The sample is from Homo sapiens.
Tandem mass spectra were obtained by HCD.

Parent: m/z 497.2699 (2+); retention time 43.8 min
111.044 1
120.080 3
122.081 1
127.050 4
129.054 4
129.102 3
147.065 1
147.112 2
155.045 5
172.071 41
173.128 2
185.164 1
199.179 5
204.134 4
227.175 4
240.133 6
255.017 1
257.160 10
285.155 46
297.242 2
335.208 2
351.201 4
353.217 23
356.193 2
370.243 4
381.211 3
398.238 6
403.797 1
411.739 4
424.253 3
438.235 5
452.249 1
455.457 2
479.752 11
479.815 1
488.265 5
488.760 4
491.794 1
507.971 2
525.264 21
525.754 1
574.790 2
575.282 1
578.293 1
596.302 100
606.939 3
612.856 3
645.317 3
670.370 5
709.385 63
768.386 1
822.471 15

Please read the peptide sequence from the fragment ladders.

Neutral precursor mass: 992.525 Da, from m/z 497.2699 at charge 2+.

y-ion series, C-terminus onward, starting at 19.018 (water plus a proton):
y1 147.112: +128.094 = K
y2 204.134: +57.022 = G
y3 351.201: +147.067 = F
y4 438.235: +87.034 = S
y5 525.264: +87.029 = S
y6 596.302: +71.038 = A
y7 709.385: +113.083 = L/I
y8 822.471: +113.086 = L/I
Step from the final y ion to the whole peptide (MH+): 171.06 = a gap, perhaps G + N

b fragments, read from the N-terminus, starting with one proton (1.007):
b2 172.071: +171.064 = a gap, perhaps G + N
b3 285.155: +113.084 = L/I
b4 398.238: +113.083 = L/I

Together the steps give <gap 171.064>LLASSFGK, with each open stretch written as its mass. Read L as L or I.

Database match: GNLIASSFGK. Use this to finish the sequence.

171.064: GN, 171.064 by calculation
Whole peptide: calculated 992.529 Da, measured 992.525.

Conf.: very strong
Fragment matches:
mz,ion
596.302,y6
709.385,y7
285.155,b3
172.071,b2
525.264,y5
822.471,y8
257.160,a3
398.238,b4
199.179,internal-LI-CO
155.045,b2-NH3
488.265,precursor-H2O++
438.235,y4
227.175,internal-LI
351.201,y3
204.134,y2
411.739,y8++
488.760,precursor-NH3++
370.243,a4
381.211,b4-NH3
129.102,y1-H2O
120.080,imm(F)
147.112,y1
578.293,y6-H2O
452.249,b5-NH3